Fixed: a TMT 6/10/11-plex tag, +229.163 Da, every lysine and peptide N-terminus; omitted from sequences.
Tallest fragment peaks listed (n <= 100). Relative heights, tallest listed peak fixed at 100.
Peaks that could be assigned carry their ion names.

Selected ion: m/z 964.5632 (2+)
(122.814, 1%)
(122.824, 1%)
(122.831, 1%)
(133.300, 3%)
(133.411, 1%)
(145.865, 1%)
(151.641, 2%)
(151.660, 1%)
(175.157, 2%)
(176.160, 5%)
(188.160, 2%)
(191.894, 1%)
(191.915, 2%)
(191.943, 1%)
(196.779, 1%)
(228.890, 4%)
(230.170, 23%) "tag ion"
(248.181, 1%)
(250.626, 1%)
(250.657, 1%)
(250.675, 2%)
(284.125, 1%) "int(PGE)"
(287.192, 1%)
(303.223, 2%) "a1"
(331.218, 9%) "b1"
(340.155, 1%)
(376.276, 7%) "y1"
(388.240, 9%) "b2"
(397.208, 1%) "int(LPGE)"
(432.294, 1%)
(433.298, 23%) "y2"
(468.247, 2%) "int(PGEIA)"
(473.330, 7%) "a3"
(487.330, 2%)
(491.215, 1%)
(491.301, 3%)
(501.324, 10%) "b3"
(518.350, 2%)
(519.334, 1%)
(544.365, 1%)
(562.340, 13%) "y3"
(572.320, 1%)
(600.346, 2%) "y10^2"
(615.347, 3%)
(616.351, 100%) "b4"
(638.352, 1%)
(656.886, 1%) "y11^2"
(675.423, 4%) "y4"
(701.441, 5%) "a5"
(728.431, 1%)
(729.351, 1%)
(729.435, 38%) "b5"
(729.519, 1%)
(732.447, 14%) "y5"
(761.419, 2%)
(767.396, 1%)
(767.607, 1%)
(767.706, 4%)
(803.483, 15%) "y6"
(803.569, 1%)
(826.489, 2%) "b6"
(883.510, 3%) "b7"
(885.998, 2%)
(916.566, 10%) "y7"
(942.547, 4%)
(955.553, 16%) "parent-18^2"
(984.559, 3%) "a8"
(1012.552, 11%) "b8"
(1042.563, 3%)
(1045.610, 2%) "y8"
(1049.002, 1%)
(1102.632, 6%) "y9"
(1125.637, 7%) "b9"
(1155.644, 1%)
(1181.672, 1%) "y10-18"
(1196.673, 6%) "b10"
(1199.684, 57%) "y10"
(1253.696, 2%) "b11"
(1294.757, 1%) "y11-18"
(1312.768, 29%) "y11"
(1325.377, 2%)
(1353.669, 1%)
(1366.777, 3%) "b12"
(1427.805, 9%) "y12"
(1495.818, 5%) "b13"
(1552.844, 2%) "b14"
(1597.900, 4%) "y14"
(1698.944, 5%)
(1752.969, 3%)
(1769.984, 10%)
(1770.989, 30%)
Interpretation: TGIDLPGEIAGLEGK
P(correct): 99%
PTMs: only the fixed ones
Monoisotopic mass: 1927.1032 Da
Explained intensity: 78%
Bond coverage: 14 of 14
Neutral mass: 1927.112 Da
Order not fixed by the main ion series: none

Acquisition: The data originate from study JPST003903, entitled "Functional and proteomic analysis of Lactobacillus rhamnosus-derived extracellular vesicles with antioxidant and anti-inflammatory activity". organism=Lacticaseibacillus rhamnosus. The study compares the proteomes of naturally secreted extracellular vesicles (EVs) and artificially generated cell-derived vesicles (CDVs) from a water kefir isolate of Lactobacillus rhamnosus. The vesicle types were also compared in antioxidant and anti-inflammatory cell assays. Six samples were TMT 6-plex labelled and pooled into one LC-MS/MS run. The sample: strain: BS-Pro-8 (KCTC 15876BP); material: bacterial vesicles (extracellular vesicles and cell-derived vesicles, pooled); method: TMT 6-plex, nano-LC C18, Orbitrap Exploris 480; tmt channels: extracellular vesicles and cell-derived vesicles. Enzymatic digestion was performed using trypsin. Dissociation method: HCD.